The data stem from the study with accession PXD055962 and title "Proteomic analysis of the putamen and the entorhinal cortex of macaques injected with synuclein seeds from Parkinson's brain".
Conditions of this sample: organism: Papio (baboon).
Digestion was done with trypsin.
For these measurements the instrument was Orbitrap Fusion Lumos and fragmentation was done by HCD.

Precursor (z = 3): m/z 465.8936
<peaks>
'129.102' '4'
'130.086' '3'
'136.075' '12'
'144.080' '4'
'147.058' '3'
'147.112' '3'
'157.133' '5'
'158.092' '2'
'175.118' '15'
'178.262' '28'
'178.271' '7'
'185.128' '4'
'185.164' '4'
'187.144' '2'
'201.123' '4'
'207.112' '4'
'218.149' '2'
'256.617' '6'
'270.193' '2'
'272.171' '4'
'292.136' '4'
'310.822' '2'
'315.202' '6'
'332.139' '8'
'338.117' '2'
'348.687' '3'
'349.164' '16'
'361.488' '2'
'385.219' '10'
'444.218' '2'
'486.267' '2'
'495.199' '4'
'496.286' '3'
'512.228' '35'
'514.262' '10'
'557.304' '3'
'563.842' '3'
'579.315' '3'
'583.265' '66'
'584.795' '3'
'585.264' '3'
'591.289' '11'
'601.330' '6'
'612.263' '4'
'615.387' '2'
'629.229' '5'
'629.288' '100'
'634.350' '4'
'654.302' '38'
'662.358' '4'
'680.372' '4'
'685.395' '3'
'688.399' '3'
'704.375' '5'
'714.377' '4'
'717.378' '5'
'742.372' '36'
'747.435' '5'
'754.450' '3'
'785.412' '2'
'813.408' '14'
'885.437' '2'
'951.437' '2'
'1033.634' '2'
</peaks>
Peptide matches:
* RLDEDLAAYC(+71.04)R (confidence 0.90)
Chemical formula: C58H94N18O20S
Backbone bonds with an ion: 9 of 10
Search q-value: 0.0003
Order not fixed by the main ion series: R1-L2
Fragment assignments:
immonium Y	136.08
int(LA-28)	157.13
y1-17	158.09
y1	175.12
int(LA)	185.13
y3^2	256.62
b2	270.19
y4^2	292.14
y2-17	332.14
int(YC(+71.04))	338.12
y2	349.16
b3	385.22
a4	486.27
y3-17	495.20
y3	512.23
b4	514.26
y4	583.27
b5-17	612.26
b5	629.29
y5	654.30
a6	714.38
b6	742.37
a7	785.41
b7	813.41